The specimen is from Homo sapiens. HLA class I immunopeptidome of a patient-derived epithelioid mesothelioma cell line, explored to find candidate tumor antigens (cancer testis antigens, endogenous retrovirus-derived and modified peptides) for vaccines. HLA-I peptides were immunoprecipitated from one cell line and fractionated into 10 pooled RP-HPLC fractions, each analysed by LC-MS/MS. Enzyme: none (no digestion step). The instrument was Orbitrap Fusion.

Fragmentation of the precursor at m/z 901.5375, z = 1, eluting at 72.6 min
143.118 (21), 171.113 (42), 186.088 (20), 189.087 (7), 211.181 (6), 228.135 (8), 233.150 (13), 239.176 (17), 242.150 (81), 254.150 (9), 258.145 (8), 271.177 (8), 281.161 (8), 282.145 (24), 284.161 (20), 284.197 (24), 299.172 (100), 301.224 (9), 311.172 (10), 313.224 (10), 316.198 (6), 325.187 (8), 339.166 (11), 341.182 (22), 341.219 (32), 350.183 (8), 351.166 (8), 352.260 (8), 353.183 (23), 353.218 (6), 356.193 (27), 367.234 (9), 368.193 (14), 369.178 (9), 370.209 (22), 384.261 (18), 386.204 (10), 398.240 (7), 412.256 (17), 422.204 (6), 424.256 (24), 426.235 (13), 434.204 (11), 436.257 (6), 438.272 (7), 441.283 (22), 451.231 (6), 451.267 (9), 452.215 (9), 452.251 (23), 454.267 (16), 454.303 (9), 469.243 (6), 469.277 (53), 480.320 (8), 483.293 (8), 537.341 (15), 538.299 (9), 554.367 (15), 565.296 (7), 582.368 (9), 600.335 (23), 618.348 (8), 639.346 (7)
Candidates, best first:
#1 AVIQGLSTL, probability 0.99
Monoisotopic mass: 900.5280 Da
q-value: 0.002
Peaks accounted for:
a2 143.118
b2 171.113
y2 233.150
GLS internal 258.145
b3 284.197
IQG internal 299.172
VIQ internal 341.219
a4 384.261
QGLS internal 386.204
VIQG internal 398.240
b4 412.256
a5 441.283
b5-H2O 451.267
b5-NH3 452.251
b5 469.277
a6 554.367
b6 582.368
y6-H2O 600.335
y6 618.348